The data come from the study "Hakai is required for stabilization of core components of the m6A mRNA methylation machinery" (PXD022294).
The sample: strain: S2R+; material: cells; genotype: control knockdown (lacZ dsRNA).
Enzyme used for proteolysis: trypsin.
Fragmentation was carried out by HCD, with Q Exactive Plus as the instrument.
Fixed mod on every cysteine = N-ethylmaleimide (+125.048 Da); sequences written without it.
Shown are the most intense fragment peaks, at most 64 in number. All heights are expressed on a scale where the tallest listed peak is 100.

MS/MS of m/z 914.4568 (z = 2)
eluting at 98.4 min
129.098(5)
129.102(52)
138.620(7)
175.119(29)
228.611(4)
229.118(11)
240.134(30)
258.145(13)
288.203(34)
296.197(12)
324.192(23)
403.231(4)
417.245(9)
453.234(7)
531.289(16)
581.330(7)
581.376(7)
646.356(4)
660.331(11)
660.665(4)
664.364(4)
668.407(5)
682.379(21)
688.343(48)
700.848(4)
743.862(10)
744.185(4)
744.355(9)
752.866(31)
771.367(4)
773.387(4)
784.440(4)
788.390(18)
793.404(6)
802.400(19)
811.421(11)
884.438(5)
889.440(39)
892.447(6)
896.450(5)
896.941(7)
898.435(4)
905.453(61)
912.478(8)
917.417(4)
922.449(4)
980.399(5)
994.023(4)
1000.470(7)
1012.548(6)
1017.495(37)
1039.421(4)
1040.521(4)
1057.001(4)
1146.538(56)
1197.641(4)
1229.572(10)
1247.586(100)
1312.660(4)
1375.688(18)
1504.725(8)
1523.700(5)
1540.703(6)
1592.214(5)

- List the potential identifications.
  [Gln->pyro-Glu]-QLVEKTEQTQENELR (0.99)

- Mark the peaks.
  175.119 → y1
229.118 → VE internal
240.134 → EK-H2O internal
258.145 → EK internal
288.203 → y2
296.197 → a3
324.192 → b3
417.245 → y3
453.234 → b4
531.289 → y4
581.330 → b5
660.331 → y5
664.364 → b6-H2O
682.379 → b6
688.343 → y11^2
743.862 → y12-H2O^2
744.355 → y12-NH3^2
752.866 → y12^2
771.367 → y6-NH3
788.390 → y6
793.404 → b7-H2O
802.400 → y13^2
811.421 → b7
889.440 → y7
905.453 → parent-H2O^2
922.449 → b8-NH3
1000.470 → y8-NH3
1017.495 → y8
1040.521 → b9
1146.538 → y9
1229.572 → y10-H2O
1247.586 → y10
1375.688 → y11
1504.725 → y12
1523.700 → b13-NH3
1540.703 → b13

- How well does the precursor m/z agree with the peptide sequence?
  The computed m/z is 914.4578; the error is therefore -1.1 ppm.

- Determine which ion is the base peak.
  m/z: 1247.586 | Ion: y10 | Description: the last 10 residues (TEQTQENELR), charge 1+